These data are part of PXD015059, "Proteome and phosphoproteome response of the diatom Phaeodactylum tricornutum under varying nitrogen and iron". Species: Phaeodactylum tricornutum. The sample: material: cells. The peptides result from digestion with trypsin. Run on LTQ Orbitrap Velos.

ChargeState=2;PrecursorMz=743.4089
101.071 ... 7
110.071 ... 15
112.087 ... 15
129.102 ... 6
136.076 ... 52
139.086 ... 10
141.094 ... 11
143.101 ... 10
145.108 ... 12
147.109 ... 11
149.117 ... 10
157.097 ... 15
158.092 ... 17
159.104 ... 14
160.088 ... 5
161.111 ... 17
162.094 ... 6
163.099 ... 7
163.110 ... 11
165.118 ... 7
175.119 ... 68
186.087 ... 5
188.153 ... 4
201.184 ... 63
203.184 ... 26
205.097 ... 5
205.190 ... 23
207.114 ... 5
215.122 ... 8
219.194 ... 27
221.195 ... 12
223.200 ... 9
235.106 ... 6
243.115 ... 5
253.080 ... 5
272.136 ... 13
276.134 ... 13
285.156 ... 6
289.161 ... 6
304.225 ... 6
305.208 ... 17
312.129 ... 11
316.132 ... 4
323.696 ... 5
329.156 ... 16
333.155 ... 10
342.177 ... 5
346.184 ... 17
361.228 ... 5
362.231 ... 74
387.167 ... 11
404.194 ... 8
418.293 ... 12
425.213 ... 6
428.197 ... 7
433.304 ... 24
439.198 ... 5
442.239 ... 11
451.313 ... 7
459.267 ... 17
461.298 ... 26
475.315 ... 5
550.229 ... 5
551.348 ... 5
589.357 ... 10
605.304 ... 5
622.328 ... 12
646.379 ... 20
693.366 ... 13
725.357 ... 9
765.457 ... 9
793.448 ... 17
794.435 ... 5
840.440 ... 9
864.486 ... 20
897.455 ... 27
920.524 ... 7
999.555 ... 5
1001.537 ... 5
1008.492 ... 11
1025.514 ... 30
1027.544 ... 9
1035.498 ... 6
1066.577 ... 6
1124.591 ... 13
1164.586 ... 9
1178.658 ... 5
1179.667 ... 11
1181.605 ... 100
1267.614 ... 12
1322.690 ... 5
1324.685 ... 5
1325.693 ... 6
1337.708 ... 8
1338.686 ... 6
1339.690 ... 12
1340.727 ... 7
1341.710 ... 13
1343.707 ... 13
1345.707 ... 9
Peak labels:
y1 +R	175.119
y2 +N	289.161
y3 +G	346.184
y4 +L	459.267
y5 +Y	622.328
y6 +A	693.366
y7 +F	840.440
y8 +G	897.455
y9 +Q	1025.514
y10 +V	1124.591
b1 +(+304.21)-G	362.231
b2 +V	461.298
b3 +Q	589.357
b4 +G	646.379
b5 +F	793.448
b6 +A	864.486
b7 +Y	1027.544
y1-NH3	158.092
y2-NH3	272.136
y3-NH3	329.156
y4-NH3	442.239
y5-NH3	605.304
y9-NH3	1008.492
a2	433.304
a5	765.457
a7	999.555
int. QG	186.087
int. GF	205.097
int. AY-CO	207.114
int. AY	235.106
int. GFA	276.134
int. VQG	285.156
int. QGF	333.155
int. QGFA	404.194
int. GFAY	439.198
Q immonium	101.071
R-NH3 immonium	112.087
Y immonium	136.076
Call: (+304.21)-GVQGFAYLGNR (confidence 0.99)
Formula: C60[13C]7H104N19[15N]O18 | Monoisotopic mass: 1484.8043 Da | Precursor error: -0.7 ppm | Stretches of unproven order: none